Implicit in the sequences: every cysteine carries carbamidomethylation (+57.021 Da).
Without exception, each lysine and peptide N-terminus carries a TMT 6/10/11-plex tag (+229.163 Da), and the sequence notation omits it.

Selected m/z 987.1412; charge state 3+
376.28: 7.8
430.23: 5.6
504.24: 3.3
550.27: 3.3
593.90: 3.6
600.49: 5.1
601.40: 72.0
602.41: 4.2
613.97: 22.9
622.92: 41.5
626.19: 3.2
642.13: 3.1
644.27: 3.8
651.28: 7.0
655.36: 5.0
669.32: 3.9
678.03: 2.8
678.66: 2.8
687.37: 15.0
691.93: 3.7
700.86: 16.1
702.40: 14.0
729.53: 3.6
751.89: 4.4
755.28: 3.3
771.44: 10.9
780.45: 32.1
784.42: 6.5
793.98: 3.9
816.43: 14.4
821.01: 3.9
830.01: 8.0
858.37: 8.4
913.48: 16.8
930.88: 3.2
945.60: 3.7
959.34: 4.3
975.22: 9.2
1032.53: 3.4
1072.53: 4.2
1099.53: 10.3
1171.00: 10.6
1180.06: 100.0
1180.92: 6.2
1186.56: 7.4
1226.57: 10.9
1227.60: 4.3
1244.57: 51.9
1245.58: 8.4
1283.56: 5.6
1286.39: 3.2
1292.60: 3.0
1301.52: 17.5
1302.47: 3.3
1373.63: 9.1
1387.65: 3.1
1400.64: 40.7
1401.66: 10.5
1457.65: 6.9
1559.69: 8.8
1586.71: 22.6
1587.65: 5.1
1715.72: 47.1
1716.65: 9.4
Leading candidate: VTPQEEADSDVGEEPDSENTPQK
Confidence: 99%
Lower-ranked matches: none in contention
Chemical formula: C117[13C]8H197N29[15N]2O51; Error: +1.1 ppm; Backbone bonds with an ion: 18 of 22; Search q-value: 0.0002; Taxon: Homo sapiens; Observed mass: 2958.402 Da; Order not shown by the fragments: V1-T2, P3-Q4, A7-D8, P15-D16
Assigned peaks:
b_20++: 1180.06
y_3: 601.40
y_9: 1244.57
b_14: 1715.72
y_9++: 622.92
b_11: 1400.64
y_12++: 780.45
b_13: 1586.71
b_10: 1301.52
b_6: 913.48
b_11++: 700.86
y_10++: 687.37
y_5: 816.43
y_4: 702.40
y_9-H2O: 1226.57
y_12-H2O++: 771.44
b_20-H2O++: 1171.00
b_11 isotope: 1401.66
b_8: 1099.53
b_14 isotope: 1716.65
y_10: 1373.63
y_12: 1559.69
b_14++: 858.37
y_9 isotope: 1245.58
y_13++: 830.01
y_1: 376.28
b_9: 1186.56
b_12: 1457.65
b_5: 784.42
b_2: 430.23
b_13 isotope: 1587.65
b_4: 655.36
y_11++: 751.89
b_18++: 1072.53
y_3 isotope: 602.41
b_13++: 793.98
y_13-H2O++: 821.01
y_6: 945.60
b_11-H2O++: 691.93
b_12++: 729.53
y_7: 1032.53
b_10 isotope: 1302.47
y_2: 504.24
y_15++: 930.88
b_22++: 1292.60

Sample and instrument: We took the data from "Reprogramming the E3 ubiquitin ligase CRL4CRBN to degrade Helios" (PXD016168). organism=Homo sapiens. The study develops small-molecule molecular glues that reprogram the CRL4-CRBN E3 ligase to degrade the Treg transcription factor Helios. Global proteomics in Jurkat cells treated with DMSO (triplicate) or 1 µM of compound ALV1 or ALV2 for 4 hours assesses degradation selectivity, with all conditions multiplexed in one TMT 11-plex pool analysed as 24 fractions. Digestion was done with trypsin. Acquisition details: instrument Orbitrap Fusion Lumos, fragmentation CID. Fragment masses are of low resolution, good to about 0.5 m/z.